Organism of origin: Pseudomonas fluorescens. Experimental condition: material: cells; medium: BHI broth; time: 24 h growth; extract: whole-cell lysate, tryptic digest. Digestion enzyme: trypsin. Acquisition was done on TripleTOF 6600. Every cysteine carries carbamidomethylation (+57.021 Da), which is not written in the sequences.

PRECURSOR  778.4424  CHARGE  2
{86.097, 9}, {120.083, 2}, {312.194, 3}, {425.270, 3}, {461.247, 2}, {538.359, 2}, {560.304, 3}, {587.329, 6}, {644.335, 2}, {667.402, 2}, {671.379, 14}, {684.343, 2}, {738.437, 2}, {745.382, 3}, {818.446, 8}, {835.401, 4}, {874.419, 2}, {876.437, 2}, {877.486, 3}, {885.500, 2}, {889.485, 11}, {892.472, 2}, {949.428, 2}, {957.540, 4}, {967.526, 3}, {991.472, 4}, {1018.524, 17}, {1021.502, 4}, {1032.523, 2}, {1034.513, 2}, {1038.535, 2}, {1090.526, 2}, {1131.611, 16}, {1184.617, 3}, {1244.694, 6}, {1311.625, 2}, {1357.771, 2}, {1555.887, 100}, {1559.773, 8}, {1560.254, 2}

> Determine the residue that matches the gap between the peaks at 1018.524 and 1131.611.
Between the peaks lies a gap of 113.087, matching leucine or isoleucine (L/I), for which the residue mass is 113.084.

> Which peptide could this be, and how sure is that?
1. TPILIEAFPIASQR - 99%

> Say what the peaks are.
461.247  y4
671.379  y6
818.446  y7
889.485  y8
1018.524  y9
1131.611  y10
1244.694  y11
1357.771  y12
312.194  b3
425.270  b4
538.359  b5
667.402  b6
738.437  b7
885.500  b8
1555.887  precursor
86.097  imm L/I
120.083  imm F

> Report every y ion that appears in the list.
y4, y6, y7, y8, y9, y10, y11 and y12.